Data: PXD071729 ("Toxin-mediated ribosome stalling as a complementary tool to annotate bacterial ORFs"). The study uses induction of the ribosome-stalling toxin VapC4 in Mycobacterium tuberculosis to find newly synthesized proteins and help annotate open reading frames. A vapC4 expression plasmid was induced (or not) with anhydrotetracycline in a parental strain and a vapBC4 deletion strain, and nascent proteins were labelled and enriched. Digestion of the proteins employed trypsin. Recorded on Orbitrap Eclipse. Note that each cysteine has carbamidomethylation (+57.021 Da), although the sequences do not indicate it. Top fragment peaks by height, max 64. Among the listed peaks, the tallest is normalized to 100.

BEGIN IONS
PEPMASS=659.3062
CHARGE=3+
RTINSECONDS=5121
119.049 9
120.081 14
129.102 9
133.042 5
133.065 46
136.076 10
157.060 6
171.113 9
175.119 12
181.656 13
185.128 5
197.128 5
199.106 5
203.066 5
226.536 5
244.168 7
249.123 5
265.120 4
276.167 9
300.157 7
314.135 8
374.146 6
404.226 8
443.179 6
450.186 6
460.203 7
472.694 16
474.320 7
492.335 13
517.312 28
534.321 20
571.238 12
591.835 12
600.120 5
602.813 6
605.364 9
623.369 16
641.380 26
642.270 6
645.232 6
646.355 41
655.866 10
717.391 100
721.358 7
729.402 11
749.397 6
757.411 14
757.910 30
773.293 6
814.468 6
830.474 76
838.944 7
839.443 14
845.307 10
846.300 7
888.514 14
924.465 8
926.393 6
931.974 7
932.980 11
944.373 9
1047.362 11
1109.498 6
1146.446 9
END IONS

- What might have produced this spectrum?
  SDPTDEQCNVLAELQTR, 0.99

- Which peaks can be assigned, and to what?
  133.042 [immonium C(cam)], 175.119 [y1], 203.066 [b2], 276.167 [y2], 314.135 [internal DPT], 404.226 [y3], 443.179 [internal PTDE], 517.312 [y4], 571.238 [internal PTDEQ], 645.232 [b6], 646.355 [y5], 717.391 [y6], 773.293 [b7], 830.474 [y7], 1047.362 [b9], 1146.446 [b10]

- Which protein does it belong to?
  Phenolphthiocerol/phthiocerol polyketide synthase subunit D (ppsD, P9WQE3), residues 1472 to 1488.

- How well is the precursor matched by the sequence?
  m/z calculated: 659.3057. Resulting error: +0.8 ppm.

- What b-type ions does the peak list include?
  b2, b6, b7, b9 and b10.

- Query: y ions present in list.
  y1, y2, y3, y4, y5, y6 and y7.